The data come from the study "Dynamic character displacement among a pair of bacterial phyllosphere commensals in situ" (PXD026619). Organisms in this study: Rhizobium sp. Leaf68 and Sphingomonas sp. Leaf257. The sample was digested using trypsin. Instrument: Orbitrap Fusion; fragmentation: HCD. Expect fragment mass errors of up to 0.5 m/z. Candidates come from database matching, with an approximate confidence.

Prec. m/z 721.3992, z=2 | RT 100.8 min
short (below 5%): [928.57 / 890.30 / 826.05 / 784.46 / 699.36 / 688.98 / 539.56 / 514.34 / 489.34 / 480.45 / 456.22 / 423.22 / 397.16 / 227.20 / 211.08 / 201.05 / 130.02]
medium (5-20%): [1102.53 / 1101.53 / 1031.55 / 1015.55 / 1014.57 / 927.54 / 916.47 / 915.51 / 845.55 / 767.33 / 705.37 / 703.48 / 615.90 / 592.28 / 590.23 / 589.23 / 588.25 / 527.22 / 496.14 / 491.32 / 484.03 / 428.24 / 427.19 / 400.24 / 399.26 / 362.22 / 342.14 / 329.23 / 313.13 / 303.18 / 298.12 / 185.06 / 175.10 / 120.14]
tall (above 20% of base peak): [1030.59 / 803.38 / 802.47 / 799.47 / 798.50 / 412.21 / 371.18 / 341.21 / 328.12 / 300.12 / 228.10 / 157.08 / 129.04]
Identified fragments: 362.22 = y4; 491.32 = y5 +E; 592.28 = y6 +T; 705.37 = y7 +L; 802.47 = y8 +P; 915.51 = y9 +L; 1030.59 = y10 +D; 1101.53 = y11 +A; 157.08 = b1 +(+43.01)-I; 228.10 = b2 +A; 341.21 = b3 +L; 412.21 = b4 +A; 527.22 = b5 +D; 784.46 = y8-H2O; 313.13 = a3; 129.04 = a1 or y1-H2O; 803.38 = y8 isotope; 916.47 = y9 isotope; 1031.55 = y10 isotope; 1102.53 = y11 isotope
Peptide matches: {"(+43.01)-IALADLPLTEGGTK": 0.90}
Mods: carbamylation on the N-terminus | Molecular formula: C63H108N16O22 | Calculated mass: 1440.7824 Da | Mass error: +1.0 ppm | Explained intensity: 56% | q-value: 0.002 | Source protein: TonB-dependent receptor (N4G62_03920, A0ABU5LMK3) | Position in protein: 742-755 | Measured neutral mass: 1440.784 Da